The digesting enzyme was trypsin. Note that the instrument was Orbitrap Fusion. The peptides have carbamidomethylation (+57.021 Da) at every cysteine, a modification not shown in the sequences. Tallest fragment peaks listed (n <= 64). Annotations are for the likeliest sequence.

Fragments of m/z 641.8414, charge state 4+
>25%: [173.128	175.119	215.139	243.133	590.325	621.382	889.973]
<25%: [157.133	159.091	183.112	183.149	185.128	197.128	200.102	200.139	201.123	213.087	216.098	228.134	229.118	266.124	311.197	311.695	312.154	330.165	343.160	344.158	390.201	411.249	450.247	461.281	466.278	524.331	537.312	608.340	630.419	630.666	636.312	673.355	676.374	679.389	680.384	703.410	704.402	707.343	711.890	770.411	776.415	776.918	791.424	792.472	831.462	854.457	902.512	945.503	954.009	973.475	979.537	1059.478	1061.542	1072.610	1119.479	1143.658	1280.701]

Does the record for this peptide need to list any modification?
No, none to report.

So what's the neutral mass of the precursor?
The m/z less the proton mass (1.00728), all multiplied by 4, is 2563.336 Da.

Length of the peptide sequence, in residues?
25 residues long.

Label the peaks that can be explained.
461.281 y4; 590.325 y5; 703.410 y6; 831.462 y7; 902.512 y8; 1072.610 y10; 1143.658 y11; 1280.701 y12; 676.374 y13^2; 711.890 y14^2; 776.415 y15^2; 854.457 y17^2; 889.973 y18^2; 954.009 y19^2; 1061.542 y21^2; 243.133 b2; 330.165 b3; 945.503 y19-NH3^2; 312.154 b3-H2O; 215.139 a2; 157.133 int(IA-CO); 173.128 int(SL-CO); 183.112 int(SL-H2O); 185.128 int(IA); 200.102 int(QA); 201.123 int(SL); 216.098 int(SQ); 228.134 int(AGV); 229.118 int(VE); 266.124 int(HAG); 344.158 int(SQQ); 776.918 y15^2 M+1

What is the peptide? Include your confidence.
LESLSQQAGVEAAHAGIAQIEASRK
Assignment confidence: very high

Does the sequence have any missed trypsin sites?
Yes: after R24 (1 in all).

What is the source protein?
Multidrug resistance efflux pump, putative (SPO0645, Q5LVQ5, Ruegeria pomeroyi), residues 105 to 129.

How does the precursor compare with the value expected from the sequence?
Calc. m/z 641.8411, error +0.4 ppm.